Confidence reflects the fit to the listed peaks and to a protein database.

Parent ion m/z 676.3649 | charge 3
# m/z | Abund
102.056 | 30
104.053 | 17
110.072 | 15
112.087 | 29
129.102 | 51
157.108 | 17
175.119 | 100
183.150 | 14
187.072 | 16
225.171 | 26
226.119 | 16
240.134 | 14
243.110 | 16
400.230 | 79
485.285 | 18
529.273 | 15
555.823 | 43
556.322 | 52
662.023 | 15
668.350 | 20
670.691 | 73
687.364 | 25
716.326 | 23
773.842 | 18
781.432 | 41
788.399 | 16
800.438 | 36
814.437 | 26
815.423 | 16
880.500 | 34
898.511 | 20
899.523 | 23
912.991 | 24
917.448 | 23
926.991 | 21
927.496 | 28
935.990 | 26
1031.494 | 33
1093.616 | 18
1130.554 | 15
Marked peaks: Imm-E 102.056, Imm-M 104.053, Imm-R-NH3 112.087, y(1)-H2O 157.108, y(1) 175.119, EG internal 187.072, PQ internal 226.119, y(3) 400.230, b(4) 485.285, y(4) 529.273, y(10)^2+ 555.823, b(5) 556.322, y(5)-NH3 668.350, precursor-NH3^3+ 670.691, b(6) 687.364, y(6)-NH3 781.432, b(15)^2+ 814.437, y(15)^2+ 815.423, y(7)-NH3 880.500, b(8) 917.448, b(17)^2+ 926.991, b(17)^2+ iso1 927.496, y(17)^2+ 935.990, b(10) 1031.494, y(10)-NH3 1093.616, b(11) 1130.554
Hits:
* RLQSAMTEGGVVLREPQR: 0.99
Modifications: none
Molecular formula: C84H147N29O27S
Calculated mass: 2026.0742 Da
Protein: Large ribosomal subunit protein uL18m (MRPL18, Q9H0U6)
Protein's organism: Homo sapiens
Residues whose order the peaks leave open: L2-Q3, T7-E8, V12-R14, P16-Q17

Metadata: Sampled organism(s): Homo sapiens. Conditions of this sample: strain: HCT116; material: cultured cells; extract: cytoplasmic fraction; treatment: untreated; method: shotgun LC-MS/MS, Q Exactive. Proteolytic enzyme: trypsin. The fragmentation method was HCD.